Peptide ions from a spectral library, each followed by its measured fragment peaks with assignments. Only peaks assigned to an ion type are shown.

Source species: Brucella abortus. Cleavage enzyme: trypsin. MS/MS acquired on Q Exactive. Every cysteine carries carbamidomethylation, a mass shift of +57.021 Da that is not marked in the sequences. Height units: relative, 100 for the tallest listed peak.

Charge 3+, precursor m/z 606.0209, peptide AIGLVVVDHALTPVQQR
157.134 100 a2
175.119 16 y1
185.129 31 b2
242.151 27 b3
270.182 28 GLV internal
369.249 10 GLVV internal
525.300 10 y9(2+)
627.358 58 y5
681.875 18 y12(2+)
728.407 31 y6
731.411 20 y13(2+)
807.466 8 y15-18(2+)
816.468 47 y15(2+)
841.492 37 y7
912.529 50 y8
1049.580 23 y9
1164.608 24 y10
1263.677 17 y11
ID confidence: 0.99

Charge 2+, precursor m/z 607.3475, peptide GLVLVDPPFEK
120.081 16 imm F
130.087 4 y1-17
143.119 16 a2
171.113 22 b2
185.166 15 LV-28 internal
213.160 5 LV internal
270.183 29 b3
520.278 8 y4
599.325 5 y5-18
617.331 100 y5
732.355 5 y6
ID confidence: 0.99

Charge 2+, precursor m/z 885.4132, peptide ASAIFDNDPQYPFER
120.082 9 imm F
175.120 12 y1
212.103 36 b3-18
226.118 4 PQ internal
230.114 23 b3
261.161 3 IF internal
263.104 3 FD internal
272.163 3 SAI internal
315.202 16 a4
343.200 11 b4
492.175 4 FDND internal
531.255 4 y4-17
548.284 49 y4
711.351 16 y5
936.460 100 y7
1165.528 11 y9
1280.560 20 y10
1427.626 35 y11
ID confidence: 0.99

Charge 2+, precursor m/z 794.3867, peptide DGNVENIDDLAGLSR
172.072 4 GN internal
173.056 13 b2
175.119 12 y1
229.119 6 VE internal
262.152 15 y2
269.088 12 b3-18
287.104 76 b3
343.164 4 NVE internal
358.173 14 a4
375.234 4 y3
386.167 12 b4
432.256 21 y4
498.183 5 b5-17
503.296 23 y5
612.227 13 b6-17
616.381 32 y6
731.405 39 y7
742.336 4 b7
846.434 90 y8
959.516 37 y9
1056.533 10 y10-17
1073.562 73 y10
1184.585 19 y11-18
1185.588 19 y11-17
1202.603 100 y11
1301.663 16 y12
ID confidence: 0.99

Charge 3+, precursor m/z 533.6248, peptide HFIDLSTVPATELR
120.081 12 imm F
141.102 10 PA-28 internal
158.093 3 y1-17
169.097 6 PA internal
175.120 10 y1
257.139 7 a2
285.135 18 b2
288.203 19 y2
334.690 9 y6-18(2+)
343.696 22 y6(2+)
348.180 3 b6-18(2+)
380.210 2 b3-18
398.219 7 b3
399.186 2 PATE internal
513.246 27 b4
518.296 16 y4
589.329 21 y5
598.336 6 a5
626.331 17 b5
668.369 2 y6-18
669.357 3 y6-17
686.385 100 y6
695.357 11 b6-18
713.359 3 b6
796.402 15 b7-18
814.406 6 b7
ID confidence: 0.99